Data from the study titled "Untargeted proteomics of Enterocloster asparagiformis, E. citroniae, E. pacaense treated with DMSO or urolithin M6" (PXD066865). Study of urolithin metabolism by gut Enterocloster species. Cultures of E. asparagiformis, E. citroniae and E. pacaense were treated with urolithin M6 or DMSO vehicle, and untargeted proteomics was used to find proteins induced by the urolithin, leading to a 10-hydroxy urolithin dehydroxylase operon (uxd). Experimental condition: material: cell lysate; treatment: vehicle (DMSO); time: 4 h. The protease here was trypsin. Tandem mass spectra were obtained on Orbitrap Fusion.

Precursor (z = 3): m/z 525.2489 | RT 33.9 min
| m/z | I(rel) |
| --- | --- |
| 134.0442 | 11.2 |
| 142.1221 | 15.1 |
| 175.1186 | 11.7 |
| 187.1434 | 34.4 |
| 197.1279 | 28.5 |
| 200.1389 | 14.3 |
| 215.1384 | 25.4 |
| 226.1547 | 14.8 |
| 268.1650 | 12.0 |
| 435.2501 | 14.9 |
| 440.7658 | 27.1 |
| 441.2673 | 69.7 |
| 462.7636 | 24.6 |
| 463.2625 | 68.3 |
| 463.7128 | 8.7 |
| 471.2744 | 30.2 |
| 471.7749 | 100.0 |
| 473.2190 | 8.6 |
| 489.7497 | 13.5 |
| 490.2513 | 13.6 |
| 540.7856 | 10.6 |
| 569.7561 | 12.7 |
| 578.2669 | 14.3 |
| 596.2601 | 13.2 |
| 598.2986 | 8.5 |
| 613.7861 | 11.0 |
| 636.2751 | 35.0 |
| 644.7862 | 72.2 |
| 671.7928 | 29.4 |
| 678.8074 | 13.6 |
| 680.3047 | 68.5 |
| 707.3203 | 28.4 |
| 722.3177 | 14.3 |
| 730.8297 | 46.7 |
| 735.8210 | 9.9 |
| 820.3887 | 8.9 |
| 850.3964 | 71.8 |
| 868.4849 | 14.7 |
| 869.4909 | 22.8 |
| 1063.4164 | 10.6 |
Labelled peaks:
- 134.0442: y1+
- 1063.4164: y9+
- 596.2601: y10++
- 644.7862: y11++
- 680.3047: y12++
- 730.8297: y13++
- 215.1384: b2+
- 636.2751: y11-NH3++
- 671.7928: y12-NH3++
- 722.3177: y13-NH3++
- 197.1279: b2-H2O+
- 268.1650: b3-H2O+
- 187.1434: a2+
Candidates, best first:
1) LTAPKEENDKDAQD, 90%
PTMs: none
Calculated mass: 1572.7267 Da
Error: -1.2 ppm
Share of listed intensity explained: 38%
Bonds covered: 6 of 13
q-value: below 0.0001
Source protein: Uncharacterized protein (CLOSTASPAR_06452, C0DAZ7)
Order taken from the database: E6-Q13